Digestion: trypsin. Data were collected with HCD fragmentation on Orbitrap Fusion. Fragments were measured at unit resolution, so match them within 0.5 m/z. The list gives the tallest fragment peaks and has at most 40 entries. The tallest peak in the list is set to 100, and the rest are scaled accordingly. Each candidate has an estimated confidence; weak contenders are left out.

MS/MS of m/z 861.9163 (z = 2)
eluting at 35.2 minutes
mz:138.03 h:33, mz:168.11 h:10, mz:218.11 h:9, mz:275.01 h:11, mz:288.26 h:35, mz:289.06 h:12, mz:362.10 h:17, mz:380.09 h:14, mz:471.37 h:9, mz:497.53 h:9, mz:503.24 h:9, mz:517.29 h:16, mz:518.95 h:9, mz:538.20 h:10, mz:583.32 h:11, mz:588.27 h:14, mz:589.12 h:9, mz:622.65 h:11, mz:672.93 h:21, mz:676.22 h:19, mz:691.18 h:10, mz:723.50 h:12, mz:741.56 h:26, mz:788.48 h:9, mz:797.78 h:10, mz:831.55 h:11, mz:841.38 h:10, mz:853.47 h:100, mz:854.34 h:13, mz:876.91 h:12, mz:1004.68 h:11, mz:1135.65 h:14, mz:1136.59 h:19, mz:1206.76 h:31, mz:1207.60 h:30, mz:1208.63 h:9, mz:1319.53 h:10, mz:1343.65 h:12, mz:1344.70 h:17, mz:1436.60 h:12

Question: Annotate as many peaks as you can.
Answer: [(288.26, "y2"), (1206.76, "y11"), (1207.60, "y11 iso1"), (676.22, "y6"), (362.10, "b3-H2O"), (517.29, "b4"), (588.27, "b5"), (1135.65, "y10"), (380.09, "b3"), (1343.65, "y12"), (1004.68, "y9"), (797.78, "y14++"), (788.48, "y14-H2O++")]

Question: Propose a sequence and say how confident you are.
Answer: {"ELHHAMQSLASDDLR": 0.99}

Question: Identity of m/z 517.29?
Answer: The ion b4 gives the peak at m/z 517.29; it corresponds to the first 4 residues (ELHH), charge 1+.

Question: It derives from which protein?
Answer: DUF465 domain-containing protein (BK022_16775, A0A1S1P3E3), residues 20 to 34.